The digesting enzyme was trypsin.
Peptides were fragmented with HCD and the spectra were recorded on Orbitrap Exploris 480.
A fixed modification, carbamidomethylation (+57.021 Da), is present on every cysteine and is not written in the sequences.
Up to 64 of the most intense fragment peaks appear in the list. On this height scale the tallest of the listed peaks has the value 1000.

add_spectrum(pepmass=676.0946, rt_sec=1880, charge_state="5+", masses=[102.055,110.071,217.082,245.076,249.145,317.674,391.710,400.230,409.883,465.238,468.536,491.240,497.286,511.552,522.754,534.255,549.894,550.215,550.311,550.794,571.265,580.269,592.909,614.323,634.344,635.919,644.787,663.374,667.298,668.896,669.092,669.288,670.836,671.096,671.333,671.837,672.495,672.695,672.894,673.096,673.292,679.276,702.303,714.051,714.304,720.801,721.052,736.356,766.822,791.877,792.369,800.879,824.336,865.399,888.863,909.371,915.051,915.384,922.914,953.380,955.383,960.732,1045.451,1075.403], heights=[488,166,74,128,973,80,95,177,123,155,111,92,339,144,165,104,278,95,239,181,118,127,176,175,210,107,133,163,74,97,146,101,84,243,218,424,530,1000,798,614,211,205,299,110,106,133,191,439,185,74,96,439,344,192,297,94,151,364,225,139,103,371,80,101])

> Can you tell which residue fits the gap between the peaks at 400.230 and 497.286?
A residue mass of 97.053, that of proline (P), matches the observed gap of 97.056.

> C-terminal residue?
Arginine (R).

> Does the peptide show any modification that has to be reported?
No modification to report.

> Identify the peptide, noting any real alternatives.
{"RPSHGKHEDDEDEDEEEDQPRPDHPPQR": "99%"}

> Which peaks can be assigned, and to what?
{"102.055": "immonium E", "110.071": "immonium H", "217.082": "internal ED-CO", "245.076": "internal ED", "249.145": "y4(2+)", "317.674": "y5(2+)", "391.710": "b7-H2O(2+)", "400.230": "y3", "409.883": "y10(3+)", "465.238": "b8(2+)", "468.536": "b12(3+)", "491.240": "y12(3+)", "497.286": "y4", "511.552": "b13(3+)", "522.754": "b9(2+)", "534.255": "y13(3+)", "549.894": "b14(3+)", "571.265": "b10-H2O(2+)", "580.269": "b10(2+)", "592.909": "b15(3+)", "614.323": "y10(2+)", "634.344": "y5", "635.919": "b16(3+)", "644.787": "b11(2+)", "663.374": "b6", "671.837": "y11(2+)", "672.495": "precursor-H2O(5+)", "672.695": "precursor-NH3(5+)", "672.894": "precursor-NH3(5+) isotope", "673.096": "precursor-NH3(5+) 2nd isotope", "673.292": "precursor-NH3(5+) 3rd isotope", "702.303": "b12(2+)", "736.356": "y12(2+)", "766.822": "b13(2+)", "791.877": "y13-H2O(2+)", "792.369": "y13-NH3(2+)", "800.879": "y13(2+)", "824.336": "b14(2+)", "865.399": "y14(2+)", "888.863": "b15(2+)", "915.051": "b23(3+)", "915.384": "b23(3+) isotope", "922.914": "y15(2+)", "953.380": "b16(2+)", "960.732": "b24(3+)", "1075.403": "b18(2+)"}

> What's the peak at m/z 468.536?
At m/z 468.536: b12(3+), corresponding to the first 12 residues (RPSHGKHEDDED), charge 3+.